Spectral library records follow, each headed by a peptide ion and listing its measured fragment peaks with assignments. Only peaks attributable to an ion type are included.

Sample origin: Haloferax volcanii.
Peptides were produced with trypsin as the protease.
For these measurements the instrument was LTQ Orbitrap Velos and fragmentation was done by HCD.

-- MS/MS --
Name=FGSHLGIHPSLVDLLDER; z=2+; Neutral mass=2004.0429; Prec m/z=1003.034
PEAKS
110.071 75 (imm. H)
120.080 9 (imm. F)
158.091 7 (y_1-NH3)
175.119 52 (y_1)
223.156 18 (internal HL-CO)
235.120 9 (internal HP)
251.151 17 (internal HL)
304.162 86 (y_2)
308.171 10 (internal HLG)
401.194 38 (a_4)
402.163 6 (y_3-NH3)
411.180 13 (b_4-H2O)
429.189 25 (b_4)
512.270 8 (internal PSLVD)
514.275 27 (a_5)
542.272 14 (b_5)
571.296 12 (a_6)
599.294 40 (b_6)
645.357 48 (y_5)
680.845 5 (b_13++)
684.386 17 (a_7)
712.383 20 (b_7)
760.374 10 (y_6)
821.437 15 (a_8)
849.440 16 (b_8)
972.527 5 (y_8)
1059.564 13 (y_9)
1138.614 5 (y_10-H2O)
1156.621 100 (y_10)
1293.680 41 (y_11)
1406.767 9 (y_12)
1445.779 6 (y_13-H2O)
1463.783 43 (y_13)
1576.868 10 (y_14)
1701.912 6 (b_16)
Assignment confidence: fairly high

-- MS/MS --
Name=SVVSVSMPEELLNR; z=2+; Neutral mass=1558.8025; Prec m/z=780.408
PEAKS
159.113 84 (a_2)
175.119 14 (y_1)
187.108 81 (b_2)
256.132 10 (internal SVS-H2O)
268.166 13 (b_3-H2O)
274.140 11 (internal SVS)
286.176 18 (b_3)
355.198 40 (b_4-H2O)
356.143 15 (internal PEE)
469.229 9 (internal PEEL)
515.323 13 (y_4)
644.376 14 (y_5)
870.466 100 (y_7)
1001.514 15 (y_8)
1088.539 80 (y_9)
1274.636 43 (y_11)
Assignment confidence: high

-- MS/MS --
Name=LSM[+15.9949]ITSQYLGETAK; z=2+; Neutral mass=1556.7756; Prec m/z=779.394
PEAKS
101.071 21 (imm. Q)
129.102 19 (y_1-H2O)
130.087 15 (y_1-NH3)
147.113 38 (y_1)
173.129 13 (a_2)
187.072 12 (internal GE)
197.128 9 (internal IT-H2O)
201.124 20 (b_2)
215.140 19 (internal IT)
216.098 27 (internal SQ)
217.064 9 (internal SM[+15.9949]-H2O)
218.150 30 (y_2)
233.132 54 (internal M[+15.9949]I-CO)
235.075 67 (internal SM[+15.9949])
261.127 18 (internal M[+15.9949]I)
270.111 10 (internal GET-H2O)
277.156 12 (internal YL)
284.161 13 (b_3-CH4SO)
288.118 13 (internal GET)
299.137 12 (internal TSQ-H2O)
301.188 11 (y_3-H2O)
317.148 25 (internal TSQ)
319.198 60 (y_3)
330.149 43 (b_3-H2O)
348.160 38 (b_3)
379.162 18 (internal SQY)
430.232 10 (y_4-H2O)
448.240 12 (y_4)
449.205 12 (internal SM[+15.9949]IT)
480.211 30 (internal TSQY)
505.263 100 (y_5)
618.347 48 (y_6)
781.409 57 (y_7)
891.460 10 (y_8-H2O)
892.435 12 (y_8-NH3)
909.466 13 (y_8)
996.500 67 (y_9)
1079.531 10 (y_10-H2O)
1097.552 78 (y_10)
1210.638 21 (y_11)
Assignment confidence: high

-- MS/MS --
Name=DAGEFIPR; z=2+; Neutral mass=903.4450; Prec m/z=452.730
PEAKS
102.055 7 (imm. E)
112.086 3 (imm. R-NH3)
120.081 22 (imm. F)
129.066 3 (internal AG)
158.093 4 (y_1-NH3)
159.076 100 (a_2)
169.060 1 (b_2-H2O)
175.119 19 (y_1)
187.071 51 (b_2)
226.084 2 (b_3-H2O)
233.165 8 (internal FI-CO)
240.100 1 (internal AGE-H2O)
244.093 14 (b_3)
249.124 3 (internal EF-CO)
254.161 1 (y_2-H2O)
255.145 47 (y_2-NH3)
258.109 2 (internal AGE)
261.162 2 (internal FI)
272.172 54 (y_2)
277.117 3 (internal EF)
316.129 2 (internal GEF-H2O)
334.140 18 (internal GEF)
368.231 3 (y_3-NH3)
373.136 3 (b_4)
385.256 20 (y_3)
532.324 66 (y_4)
643.354 4 (y_5-H2O)
661.366 15 (y_5)
700.379 4 (y_6-H2O)
718.389 70 (y_6)
Assignment confidence: high

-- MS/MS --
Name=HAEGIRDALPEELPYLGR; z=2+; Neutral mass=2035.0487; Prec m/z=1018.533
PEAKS
110.071 100 (imm. H)
112.087 10 (imm. R-NH3)
158.092 14 (y_1-NH3)
175.119 49 (y_1)
181.108 47 (a_2)
209.103 78 (b_2)
215.114 11 (y_2-NH3)
232.141 30 (y_2)
233.128 26 (internal PY-CO)
261.123 44 (internal PY)
320.136 39 (b_3-H2O)
328.198 23 (y_3-NH3)
345.222 14 (y_3)
356.145 21 (internal PEE)
374.205 21 (internal LPY)
395.165 12 (b_4)
480.255 26 (a_5)
508.256 13 (b_5)
588.312 40 (y_5-NH3)
595.297 18 (b_11++)
605.340 51 (y_5)
659.824 48 (b_12++)
664.354 13 (b_6)
716.368 21 (b_13++)
718.424 61 (y_6)
779.375 34 (b_7)
847.468 26 (y_7)
849.963 41 (y_15++)
935.506 16 (a_9)
946.479 18 (b_9-NH3)
963.499 49 (b_9)
1009.527 23 (precursor-H2O++)
1010.024 44 (precursor-NH3++)
1073.564 84 (y_9)
1186.654 17 (y_10)
1189.607 23 (b_11)
1257.692 50 (y_11)
1290.643 23 (a_12)
1301.611 11 (b_12-NH3)
1318.639 73 (b_12)
1372.713 25 (y_12)
1403.721 35 (a_13)
1431.731 37 (b_13)
1810.932 12 (y_16-NH3)
Assignment confidence: high

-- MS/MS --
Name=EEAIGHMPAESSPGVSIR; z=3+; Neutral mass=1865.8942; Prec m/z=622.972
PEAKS
102.055 72 (a_1)
110.071 24 (imm. H)
158.092 17 (y_1-NH3)
175.119 58 (y_1)
231.097 20 (a_2)
241.082 9 (b_2-H2O)
259.094 14 (b_2)
314.692 35 (y_6++)
326.126 10 (internal GHM)
375.235 16 (y_3)
474.303 8 (y_4)
531.324 53 (y_5)
619.283 35 (b_6-H2O)
628.379 100 (y_6)
637.294 13 (b_6)
715.412 17 (y_7)
750.326 31 (b_7-H2O)
802.442 26 (y_8)
918.415 11 (b_9-H2O)
931.480 10 (y_9)
1099.572 32 (y_11)
Assignment confidence: high